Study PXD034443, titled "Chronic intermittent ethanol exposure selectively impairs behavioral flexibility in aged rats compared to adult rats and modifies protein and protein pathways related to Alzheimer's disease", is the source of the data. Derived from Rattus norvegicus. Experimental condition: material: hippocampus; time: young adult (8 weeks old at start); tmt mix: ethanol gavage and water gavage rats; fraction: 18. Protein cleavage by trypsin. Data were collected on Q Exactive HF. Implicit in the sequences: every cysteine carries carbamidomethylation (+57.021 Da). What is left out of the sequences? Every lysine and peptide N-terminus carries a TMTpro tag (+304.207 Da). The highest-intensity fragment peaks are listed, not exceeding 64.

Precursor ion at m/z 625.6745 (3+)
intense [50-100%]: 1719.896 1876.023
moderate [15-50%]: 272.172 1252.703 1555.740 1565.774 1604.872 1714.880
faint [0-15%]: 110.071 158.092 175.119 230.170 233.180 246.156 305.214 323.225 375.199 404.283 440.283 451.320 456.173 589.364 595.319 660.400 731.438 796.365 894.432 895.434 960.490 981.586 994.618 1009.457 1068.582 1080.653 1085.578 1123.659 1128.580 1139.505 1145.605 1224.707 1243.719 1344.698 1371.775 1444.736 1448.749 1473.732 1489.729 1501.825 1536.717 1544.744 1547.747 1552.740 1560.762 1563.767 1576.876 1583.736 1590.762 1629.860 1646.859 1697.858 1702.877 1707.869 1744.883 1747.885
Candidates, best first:
#1 KEDVYQEEAR (confidence 0.90)
Modified residues: only the fixed ones; Chemical formula: C69[13C]14H133N17[15N]4O27; Calculated mass: 1874.0031 Da; Error: -0.8 ppm; Intensity explained: 10%; Bond coverage: 8 of 9; Precursor neutral mass: 1874.002 Da; Residues whose order the peaks leave open: K1-E2
Fragment annotation: 175.119 = y1+ | 246.156 = y2+ | 375.199 = y3+ | 894.432 = y7+ | 1009.457 = y8+ | 981.586 = b3+ | 1080.653 = b4+ | 1243.719 = b5+ | 1371.775 = b6+ | 1629.860 = b8+ | 158.092 = y1-NH3+ | 305.214 = intact tag